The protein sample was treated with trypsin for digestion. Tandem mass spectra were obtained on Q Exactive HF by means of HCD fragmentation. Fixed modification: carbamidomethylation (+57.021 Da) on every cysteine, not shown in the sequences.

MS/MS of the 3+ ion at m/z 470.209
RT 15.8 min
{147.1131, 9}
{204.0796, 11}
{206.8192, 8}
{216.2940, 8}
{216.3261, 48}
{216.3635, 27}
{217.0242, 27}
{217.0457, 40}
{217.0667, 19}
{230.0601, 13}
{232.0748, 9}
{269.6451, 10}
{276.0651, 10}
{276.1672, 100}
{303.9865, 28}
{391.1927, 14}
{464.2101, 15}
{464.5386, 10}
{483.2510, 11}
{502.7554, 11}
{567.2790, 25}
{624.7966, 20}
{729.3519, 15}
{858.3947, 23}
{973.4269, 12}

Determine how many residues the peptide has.
Number of residues: 11.

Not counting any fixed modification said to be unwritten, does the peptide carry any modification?
No modifications to list.

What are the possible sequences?
  CDETQREVDTR | secure

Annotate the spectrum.
m/z 276.0651: b2
m/z 276.1672: y2
m/z 391.1927: y3
m/z 464.2101: precursor-H2O+++
m/z 464.5386: precursor-NH3+++
m/z 502.7554: y8++
m/z 567.2790: y9++
m/z 624.7966: y10++

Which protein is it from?
DIRAS family GTPase 1 (DIRAS1, A0AAA9RW90), residues 123 to 133.

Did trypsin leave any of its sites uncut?
1 in total, after R6.